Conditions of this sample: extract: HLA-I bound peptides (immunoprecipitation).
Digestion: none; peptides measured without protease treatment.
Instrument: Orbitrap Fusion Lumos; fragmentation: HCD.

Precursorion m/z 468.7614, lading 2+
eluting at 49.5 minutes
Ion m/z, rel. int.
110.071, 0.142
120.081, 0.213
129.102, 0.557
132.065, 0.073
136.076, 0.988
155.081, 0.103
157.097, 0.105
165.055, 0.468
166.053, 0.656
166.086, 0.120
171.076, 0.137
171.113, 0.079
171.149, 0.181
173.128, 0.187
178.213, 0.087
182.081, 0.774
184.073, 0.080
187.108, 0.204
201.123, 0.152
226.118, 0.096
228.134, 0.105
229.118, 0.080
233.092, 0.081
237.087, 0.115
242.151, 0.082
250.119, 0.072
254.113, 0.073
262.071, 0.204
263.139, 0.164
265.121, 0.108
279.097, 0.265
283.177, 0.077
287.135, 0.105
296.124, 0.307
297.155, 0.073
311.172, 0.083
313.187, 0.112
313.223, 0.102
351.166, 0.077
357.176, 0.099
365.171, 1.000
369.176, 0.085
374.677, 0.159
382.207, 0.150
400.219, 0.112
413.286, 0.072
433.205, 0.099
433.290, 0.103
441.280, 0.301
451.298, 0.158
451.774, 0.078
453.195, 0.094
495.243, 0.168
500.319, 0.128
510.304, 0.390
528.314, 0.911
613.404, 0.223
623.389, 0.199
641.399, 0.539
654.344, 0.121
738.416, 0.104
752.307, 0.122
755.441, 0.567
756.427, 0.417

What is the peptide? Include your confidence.
KLAGASINY - 0.99

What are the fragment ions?
182.08 = y1, 296.12 = y2, 313.22 = b3, 441.28 = b5, 528.31 = b6, 641.40 = b7, 755.44 = b8, 279.10 = y2-NH3, 510.30 = b6-H2O, 623.39 = b7-H2O, 738.42 = b8-NH3, 413.29 = a5, 500.32 = a6, 613.40 = a7, 242.15 = internal LAG, 287.14 = internal AGAS, 313.19 = internal LAGA, 136.08 = Y immonium